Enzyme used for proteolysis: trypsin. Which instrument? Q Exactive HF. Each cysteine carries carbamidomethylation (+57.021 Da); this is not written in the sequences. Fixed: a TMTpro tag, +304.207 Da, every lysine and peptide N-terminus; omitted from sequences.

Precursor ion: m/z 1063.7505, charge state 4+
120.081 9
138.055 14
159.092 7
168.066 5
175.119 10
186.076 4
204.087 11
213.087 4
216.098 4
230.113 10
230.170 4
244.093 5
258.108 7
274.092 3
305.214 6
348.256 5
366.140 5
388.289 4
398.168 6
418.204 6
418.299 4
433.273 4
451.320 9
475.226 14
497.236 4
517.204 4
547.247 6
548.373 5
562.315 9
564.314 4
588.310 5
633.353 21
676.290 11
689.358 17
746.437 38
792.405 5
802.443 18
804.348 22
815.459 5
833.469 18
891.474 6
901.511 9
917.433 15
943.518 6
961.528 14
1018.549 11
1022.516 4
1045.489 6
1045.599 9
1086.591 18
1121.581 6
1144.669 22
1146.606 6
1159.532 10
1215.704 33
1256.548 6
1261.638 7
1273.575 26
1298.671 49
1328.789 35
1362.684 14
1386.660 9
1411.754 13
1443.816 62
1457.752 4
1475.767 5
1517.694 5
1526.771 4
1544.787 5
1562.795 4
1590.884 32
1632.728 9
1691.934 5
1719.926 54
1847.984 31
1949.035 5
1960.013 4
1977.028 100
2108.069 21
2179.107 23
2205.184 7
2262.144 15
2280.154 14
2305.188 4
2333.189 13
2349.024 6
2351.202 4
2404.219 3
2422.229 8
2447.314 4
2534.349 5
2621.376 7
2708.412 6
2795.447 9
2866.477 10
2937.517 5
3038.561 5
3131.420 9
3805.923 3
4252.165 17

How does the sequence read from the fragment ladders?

The precursor at m/z 1063.7505, charge 4+, has a neutral mass of 4250.973 Da.

For the y series, read from the C-terminus and start from water plus a proton (19.018):
y1 175.119: +156.101 = R
y3 418.204: +243.085 = a gap that may be D + Q, or E + N, or G + W (this step gives no order)
y4 547.247: +129.043 = E
y5 676.290: +129.043 = E
y6 804.348: +128.058 = Q
y7 917.433: +113.085 = L/I
y8 1045.489: +128.056 = Q
y9 1159.532: +114.043 = N
y10 1273.575: +114.043 = N
y11 1386.660: +113.085 = L/I
y12 1517.694: +131.034 = M
y13 1632.728: +115.034 = D
Intact peptide (MH+) less the final y ion: 2619.25 = an unread stretch

b series, reading in from the N-terminus, initial value a proton (1.007):
b1 433.273: +432.266 = Q with the terminal +304.21
b2 562.315: +129.042 = E
b3 633.353: +71.038 = A
b4 746.437: +113.084 = L/I
b5 833.469: +87.032 = S
b6 961.528: +128.059 = Q
b7 1018.549: +57.021 = G
b8 1146.606: +128.057 = Q
b9 1261.638: +115.032 = D
b10 1362.684: +101.046 = T
b11 1475.767: +113.083 = L/I
b12 1562.795: +87.028 = S

Across the two ladders, b 1562.795 to the complement of y 1632.728: 1057.46 = an unread stretch

What the steps support is QEALSQGQDTLS[gap 1057.46]DMLNNQLQEE[gap 243.085]R; they leave the rest open. Any L could be I.

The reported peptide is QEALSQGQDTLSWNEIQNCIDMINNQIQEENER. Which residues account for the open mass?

1057.46: WNEIQNC(cam)I, 1057.465 by calculation
243.085: NE, 243.086 by calculation
Total: 4250.977 Da calculated, 4250.973 Da from the precursor.

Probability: 0.99
Peak labels:
m/z 159.092: imm W
m/z 175.119: y1
m/z 305.214: intact tag
m/z 418.204: y3
m/z 433.273: b1
m/z 517.204: internal SWNE
m/z 547.247: y4
m/z 562.315: b2
m/z 633.353: b3
m/z 676.290: y5
m/z 746.437: b4
m/z 804.348: y6
m/z 815.459: b5-H2O
m/z 833.469: b5
m/z 917.433: y7
m/z 943.518: b6-H2O
m/z 961.528: b6
m/z 1018.549: b7
m/z 1045.489: y8
m/z 1146.606: b8
m/z 1159.532: y9
m/z 1256.548: y10-NH3
m/z 1261.638: b9
m/z 1273.575: y10
m/z 1362.684: b10
m/z 1386.660: y11
m/z 1457.752: b11-H2O
m/z 1475.767: b11
m/z 1517.694: y12
m/z 1544.787: b12-H2O
m/z 1562.795: b12
m/z 1632.728: y13